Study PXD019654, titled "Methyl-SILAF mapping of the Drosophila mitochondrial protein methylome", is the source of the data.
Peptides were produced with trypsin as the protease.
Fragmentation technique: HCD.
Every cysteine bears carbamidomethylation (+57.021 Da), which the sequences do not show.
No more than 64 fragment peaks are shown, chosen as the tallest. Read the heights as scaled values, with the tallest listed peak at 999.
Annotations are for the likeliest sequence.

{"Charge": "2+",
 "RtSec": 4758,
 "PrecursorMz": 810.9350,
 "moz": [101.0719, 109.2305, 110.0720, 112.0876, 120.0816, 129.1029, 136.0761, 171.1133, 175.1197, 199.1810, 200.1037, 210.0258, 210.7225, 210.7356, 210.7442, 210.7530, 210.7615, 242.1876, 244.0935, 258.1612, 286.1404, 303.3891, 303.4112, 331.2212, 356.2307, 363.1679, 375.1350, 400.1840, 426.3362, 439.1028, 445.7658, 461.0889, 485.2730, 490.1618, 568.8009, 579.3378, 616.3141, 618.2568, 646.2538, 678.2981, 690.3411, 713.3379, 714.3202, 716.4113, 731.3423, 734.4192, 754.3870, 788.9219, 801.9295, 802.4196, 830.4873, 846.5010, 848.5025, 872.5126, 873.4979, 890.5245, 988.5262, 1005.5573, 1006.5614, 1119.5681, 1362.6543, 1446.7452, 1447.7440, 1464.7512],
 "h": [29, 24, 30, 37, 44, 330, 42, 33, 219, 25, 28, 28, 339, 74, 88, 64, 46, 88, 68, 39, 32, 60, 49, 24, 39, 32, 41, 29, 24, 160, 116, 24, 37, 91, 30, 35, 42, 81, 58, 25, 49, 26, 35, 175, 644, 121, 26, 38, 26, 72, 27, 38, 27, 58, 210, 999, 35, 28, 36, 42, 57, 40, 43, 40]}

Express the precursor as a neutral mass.
1619.855 Da, which is the difference m/z − 1.00728 multiplied by 2.

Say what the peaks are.
112.0876 immonium R-NH3
120.0816 immonium F
175.1197 y1
242.1876 b2
244.0935 int NE
331.2212 y2
356.2307 b3
375.1350 int NEM
445.7658 y7++
485.2730 b4
490.1618 int NEMD
568.8009 y9++
579.3378 y4
616.3141 b5
690.3411 y11++
713.3379 b6-H2O
714.3202 b6-NH3
716.4113 int PTLTFR
731.3423 b6
754.3870 y12++
801.9295 prec-H2O++
802.4196 prec-NH3++
872.5126 y7-H2O
873.4979 y7-NH3
890.5245 y7
988.5262 y8-NH3
1005.5573 y8
1119.5681 y9-NH3
1362.6543 y11-NH3
1446.7452 b12
1447.7440 b12 M+1

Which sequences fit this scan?
IKNEMDPTLTFRR
Confidence in the match: near certain, 99%

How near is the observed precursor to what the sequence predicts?
theoretical_mz=810.9300; error=+6.2 ppm.